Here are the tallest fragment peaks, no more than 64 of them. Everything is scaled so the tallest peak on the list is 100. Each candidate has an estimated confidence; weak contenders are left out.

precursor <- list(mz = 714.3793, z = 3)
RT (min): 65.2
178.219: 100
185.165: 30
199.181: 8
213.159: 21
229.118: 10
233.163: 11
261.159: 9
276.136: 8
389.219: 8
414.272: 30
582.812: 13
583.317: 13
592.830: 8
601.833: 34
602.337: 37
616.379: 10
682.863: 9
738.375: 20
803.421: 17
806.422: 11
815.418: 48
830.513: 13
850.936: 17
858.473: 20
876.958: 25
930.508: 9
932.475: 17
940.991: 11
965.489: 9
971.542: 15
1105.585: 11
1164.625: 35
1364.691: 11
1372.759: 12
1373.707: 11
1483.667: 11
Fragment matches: 930.508 is y(8); 1164.625 is y(10); 582.812 is y(10)(2+); 1364.691 is y(12); 682.863 is y(12)(2+); 803.421 is y(14)(2+); 876.958 is y(15)(2+); 940.991 is y(16)(2+); 261.159 is b(2); 389.219 is b(3); 738.375 is y(13)-NH3(2+); 932.475 is y(16)-NH3(2+); 233.163 is a(2); 583.317 is y(10)(2+) isotope
Interpretation: LFQFLQAEPHNSLGK(+114.04)AAR (fairly confident)
Formula: C96H149N29O27
Monoisotopic mass: 2140.1178 Da
Mass error: -0.8 ppm
Explained intensity: 31%
Bonds covered: 6 of 17
Source protein: Enhancer of mRNA-decapping protein 4 (EDC4, Q6P2E9)
Residues: 1369-1386
Neutral mass: 2140.116 Da

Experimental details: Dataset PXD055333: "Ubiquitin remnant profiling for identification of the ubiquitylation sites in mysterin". Taxon: Homo sapiens. Enzymatic digestion was performed using trypsin. MS instrument: Orbitrap Fusion Lumos | fragmentation: HCD.